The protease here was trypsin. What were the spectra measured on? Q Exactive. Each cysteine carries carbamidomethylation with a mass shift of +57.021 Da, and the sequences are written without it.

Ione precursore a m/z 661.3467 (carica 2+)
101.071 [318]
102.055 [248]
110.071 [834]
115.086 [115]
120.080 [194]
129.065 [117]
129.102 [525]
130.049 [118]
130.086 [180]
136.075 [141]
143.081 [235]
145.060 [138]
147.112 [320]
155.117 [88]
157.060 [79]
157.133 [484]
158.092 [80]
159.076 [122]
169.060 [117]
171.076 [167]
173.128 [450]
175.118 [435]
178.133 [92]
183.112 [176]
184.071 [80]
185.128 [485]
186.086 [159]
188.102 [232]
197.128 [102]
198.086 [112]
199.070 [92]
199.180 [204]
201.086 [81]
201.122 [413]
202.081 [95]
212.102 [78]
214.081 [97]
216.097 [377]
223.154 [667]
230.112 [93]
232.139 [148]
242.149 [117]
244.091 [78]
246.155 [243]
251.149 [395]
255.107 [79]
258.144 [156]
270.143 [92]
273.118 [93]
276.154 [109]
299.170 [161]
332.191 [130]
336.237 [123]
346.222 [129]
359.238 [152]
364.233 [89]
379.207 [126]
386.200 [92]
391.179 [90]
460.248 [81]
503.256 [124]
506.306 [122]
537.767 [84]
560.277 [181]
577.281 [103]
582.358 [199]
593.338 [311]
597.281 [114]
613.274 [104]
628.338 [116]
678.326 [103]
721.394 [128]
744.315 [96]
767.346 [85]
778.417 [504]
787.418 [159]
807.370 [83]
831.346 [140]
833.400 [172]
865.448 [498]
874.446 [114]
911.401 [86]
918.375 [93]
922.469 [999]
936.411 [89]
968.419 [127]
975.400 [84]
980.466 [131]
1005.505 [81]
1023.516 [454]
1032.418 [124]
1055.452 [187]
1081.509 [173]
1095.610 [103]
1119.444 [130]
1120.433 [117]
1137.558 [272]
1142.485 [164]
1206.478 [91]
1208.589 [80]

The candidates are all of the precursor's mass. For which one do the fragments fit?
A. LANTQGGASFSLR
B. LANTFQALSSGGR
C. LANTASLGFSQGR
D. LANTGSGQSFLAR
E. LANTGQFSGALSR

D

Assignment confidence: 99%
Matched peaks: 175.118 (y1), 246.155 (y2), 359.238 (y3), 506.306 (y4), 593.338 (y5), 721.394 (y6), 778.417 (y7), 865.448 (y8), 922.469 (y9), 1023.516 (y10), 1137.558 (y11), 1208.589 (y12), 185.128 (b2), 299.170 (b3), 158.092 (y1-NH3), 1005.505 (y10-H2O), 503.256 (y10-H2O²⁺), 560.277 (y11-H2O²⁺), 157.133 (a2), 184.071 (internal-GSG-H2O), 202.081 (internal-GSG), 255.107 (internal-NTG-H2O), 273.118 (internal-NTG), 101.071 (immonium Q), 120.080 (immonium F)
Likely also present: ISSGGSSM[Oxidation]SMFGR, charge 2, m/z 660.29; its peaks: 201.122 (b2), 232.139 (y2), 379.207 (y3), 597.281 (y5), 744.315 (y6), 831.346 (y7), 918.375 (y8), 975.400 (y9), 1032.418 (y10), 1119.444 (y11), 1206.478 (y12)